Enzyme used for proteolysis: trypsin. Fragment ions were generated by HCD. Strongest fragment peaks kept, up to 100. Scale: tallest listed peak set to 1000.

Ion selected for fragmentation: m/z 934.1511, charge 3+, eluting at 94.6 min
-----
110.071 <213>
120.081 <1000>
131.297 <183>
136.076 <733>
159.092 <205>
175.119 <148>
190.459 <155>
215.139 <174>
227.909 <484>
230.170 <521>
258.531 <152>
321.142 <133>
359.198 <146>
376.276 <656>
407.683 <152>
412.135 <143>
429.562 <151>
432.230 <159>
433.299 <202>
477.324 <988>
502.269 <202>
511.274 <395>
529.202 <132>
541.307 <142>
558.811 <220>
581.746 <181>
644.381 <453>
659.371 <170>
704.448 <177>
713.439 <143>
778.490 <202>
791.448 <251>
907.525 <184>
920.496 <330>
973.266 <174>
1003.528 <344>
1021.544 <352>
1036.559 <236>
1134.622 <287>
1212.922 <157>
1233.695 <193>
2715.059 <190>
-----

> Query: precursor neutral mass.
The expression (m/z − 1.00728) × 3 evaluates to 2799.431 Da.

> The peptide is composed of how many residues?
Peptide length = 21 residues.

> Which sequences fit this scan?
[TMT6plex]-VESVFETLVEDSAEEESTLTK[TMT6plex]
How sure: 99%

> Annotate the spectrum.
- imm. F, 120.081
- TL internal, 215.139
- intact tag, 230.170
- y1, 376.276
- y2, 477.324
- b4, 644.381
- y5, 778.490
- b5, 791.448
- y6, 907.525
- b6, 920.496
- b7-H2O, 1003.528
- b7, 1021.544
- y7, 1036.559
- b8, 1134.622
- b9, 1233.695

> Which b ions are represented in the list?
b4, b5, b6, b7, b8 and b9.

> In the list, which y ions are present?
y1, y2, y5, y6 and y7.